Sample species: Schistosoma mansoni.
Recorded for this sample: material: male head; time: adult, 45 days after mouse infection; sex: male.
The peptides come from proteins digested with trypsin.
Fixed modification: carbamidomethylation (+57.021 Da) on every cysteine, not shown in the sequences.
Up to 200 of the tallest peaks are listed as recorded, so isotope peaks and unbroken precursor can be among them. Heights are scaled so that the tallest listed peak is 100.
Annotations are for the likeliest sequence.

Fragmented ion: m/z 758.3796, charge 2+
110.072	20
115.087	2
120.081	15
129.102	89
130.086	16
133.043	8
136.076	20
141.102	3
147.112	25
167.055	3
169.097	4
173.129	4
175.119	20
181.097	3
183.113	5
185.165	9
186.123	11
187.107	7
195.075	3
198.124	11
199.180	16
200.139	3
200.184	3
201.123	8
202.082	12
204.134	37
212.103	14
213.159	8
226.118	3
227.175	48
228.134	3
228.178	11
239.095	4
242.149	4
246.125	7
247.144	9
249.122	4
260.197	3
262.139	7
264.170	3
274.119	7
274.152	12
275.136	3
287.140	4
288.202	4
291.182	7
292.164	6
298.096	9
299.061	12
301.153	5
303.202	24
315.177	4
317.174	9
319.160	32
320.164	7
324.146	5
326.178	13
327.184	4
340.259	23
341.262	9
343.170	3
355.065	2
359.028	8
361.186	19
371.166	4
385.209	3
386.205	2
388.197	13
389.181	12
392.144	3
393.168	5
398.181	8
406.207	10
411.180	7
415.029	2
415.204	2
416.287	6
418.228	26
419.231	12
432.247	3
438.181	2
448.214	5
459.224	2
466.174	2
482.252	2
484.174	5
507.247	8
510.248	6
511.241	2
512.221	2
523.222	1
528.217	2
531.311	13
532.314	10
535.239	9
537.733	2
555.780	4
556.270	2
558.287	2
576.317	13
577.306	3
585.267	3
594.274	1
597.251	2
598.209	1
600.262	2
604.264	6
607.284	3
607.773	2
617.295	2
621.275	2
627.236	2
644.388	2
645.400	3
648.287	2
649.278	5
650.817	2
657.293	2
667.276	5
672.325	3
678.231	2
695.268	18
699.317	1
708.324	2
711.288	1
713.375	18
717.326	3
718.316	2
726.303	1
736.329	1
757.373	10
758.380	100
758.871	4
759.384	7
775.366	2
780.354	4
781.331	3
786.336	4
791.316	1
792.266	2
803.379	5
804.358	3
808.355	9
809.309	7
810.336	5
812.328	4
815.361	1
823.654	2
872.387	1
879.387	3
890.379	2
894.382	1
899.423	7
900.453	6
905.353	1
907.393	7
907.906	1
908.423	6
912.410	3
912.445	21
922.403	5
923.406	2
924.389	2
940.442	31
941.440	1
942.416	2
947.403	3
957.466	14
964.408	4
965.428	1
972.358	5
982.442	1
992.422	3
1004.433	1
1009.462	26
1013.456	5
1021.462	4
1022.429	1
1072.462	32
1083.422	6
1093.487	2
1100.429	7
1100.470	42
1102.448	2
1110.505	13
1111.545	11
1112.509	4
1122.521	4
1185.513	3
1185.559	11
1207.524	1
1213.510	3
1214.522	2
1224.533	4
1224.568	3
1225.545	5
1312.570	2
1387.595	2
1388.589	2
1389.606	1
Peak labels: 147.112 y1 +K; 204.134 y2 +G; 303.202 y3 +V; 416.287 y4 +I; 576.317 y5 +C; 713.375 y6 +H; 507.247 y8^2 +NW; 555.780 y9^2 +P; 292.164 b2 +KY; 406.207 b3 +N; 617.295 b5 +PN; 803.379 b6 +W; 940.442 b7 +H; 1100.470 b8 +C; 607.284 b9^2 +I; 129.102 y1-18; 130.086 y1-17; 186.123 y2-18; 187.107 y2-17; 274.152 b2-18; 275.136 b2-17; 388.197 b3-18; 389.181 b3-17; 264.170 a2; 912.445 a7; 758.380 parent^2; 398.181 internal PNW; 411.180 internal HCI; 484.174 internal WHC; 510.248 internal HCIV; 512.221 internal NPNW; 535.239 internal PNWH; 695.268 internal PNWHC; 808.355 internal PNWHCI; 110.072 immonium H; 133.043 immonium C(cam); 136.076 immonium Y; 941.440 b7+i
Candidate: KYNPNWHCIVGK
How sure: 99%
PTMs: only the fixed ones
Monoisotopic mass: 1514.7453 Da
Organism: Schistosoma mansoni
Order taken from the database: K1-Y2